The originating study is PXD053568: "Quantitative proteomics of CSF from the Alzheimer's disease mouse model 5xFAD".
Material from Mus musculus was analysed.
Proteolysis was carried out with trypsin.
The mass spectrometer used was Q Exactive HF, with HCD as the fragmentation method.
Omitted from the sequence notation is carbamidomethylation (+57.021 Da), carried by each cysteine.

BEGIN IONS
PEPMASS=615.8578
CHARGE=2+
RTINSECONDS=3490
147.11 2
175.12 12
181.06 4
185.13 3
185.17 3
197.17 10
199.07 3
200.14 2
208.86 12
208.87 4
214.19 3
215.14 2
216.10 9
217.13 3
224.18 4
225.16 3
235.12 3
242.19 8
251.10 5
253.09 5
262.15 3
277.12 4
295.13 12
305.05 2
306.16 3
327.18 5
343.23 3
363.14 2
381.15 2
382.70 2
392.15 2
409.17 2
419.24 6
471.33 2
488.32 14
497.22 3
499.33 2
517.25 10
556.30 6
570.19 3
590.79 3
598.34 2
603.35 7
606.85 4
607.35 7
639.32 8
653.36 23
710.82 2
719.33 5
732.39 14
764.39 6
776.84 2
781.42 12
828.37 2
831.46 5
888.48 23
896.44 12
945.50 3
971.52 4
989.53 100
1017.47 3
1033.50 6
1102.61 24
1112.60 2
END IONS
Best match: KITGVEDIISR, 99%
Elemental formula: C53H95N15O18
Monoisotopic mass: 1229.6980 Da
Mass error: +2.5 ppm
Intensity explained: 52%
Cleavages seen: 9 of 10
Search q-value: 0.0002
Taxon: Mus musculus
Observed mass: 1229.701 Da
Stretches of unproven order: none
Identified fragments: y1 = 175.12; a2 = 214.19; internal-IT = 215.14; b2-H2O = 224.18; b2-NH3 = 225.16; b2 = 242.19; y2 = 262.15; b3 = 343.23; a5 = 471.33; y4 = 488.32; b5 = 499.33; y5 = 603.35; parent-H2O++ = 606.85; parent-NH3++ = 607.35; y6 = 732.39; y7 = 831.46; y8 = 888.48; y9-H2O = 971.52; y9 = 989.53; y10 = 1102.61